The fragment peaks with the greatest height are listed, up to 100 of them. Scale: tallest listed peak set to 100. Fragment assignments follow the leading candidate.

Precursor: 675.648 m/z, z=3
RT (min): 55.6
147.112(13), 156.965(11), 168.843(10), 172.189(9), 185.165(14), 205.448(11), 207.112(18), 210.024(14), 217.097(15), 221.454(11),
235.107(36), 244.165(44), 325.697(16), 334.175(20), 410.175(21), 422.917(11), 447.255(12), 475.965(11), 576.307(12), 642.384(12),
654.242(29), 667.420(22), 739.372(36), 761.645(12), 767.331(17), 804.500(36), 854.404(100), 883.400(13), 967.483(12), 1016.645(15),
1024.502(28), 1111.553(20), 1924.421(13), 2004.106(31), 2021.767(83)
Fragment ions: {"147.112": "y1 +K", "244.165": "y2 +P", "576.307": "y5 +ANF", "739.372": "y6 +Y", "854.404": "y7 +D", "967.483": "y8 +L", "1024.502": "y9 +G", "1111.553": "y10 +S", "410.175": "b3 +M[Oxidation]YV", "654.242": "b5 +DE", "767.331": "b6 +I", "207.112": "int. FS-CO", "217.097": "int. FS-H2O", "235.107": "int. FS"}
Match: M[Oxidation]YVDEIFSGLDYANFPK
Posterior probability: 0.99
Other possibilities: none found
Chemical formula: C94H133N19O29S
Cleavages seen: 11 of 16
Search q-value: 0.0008
Precursor neutral mass: 2023.922 Da

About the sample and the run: Cleavage enzyme: trypsin. Instrument of acquisition: Q Exactive Plus.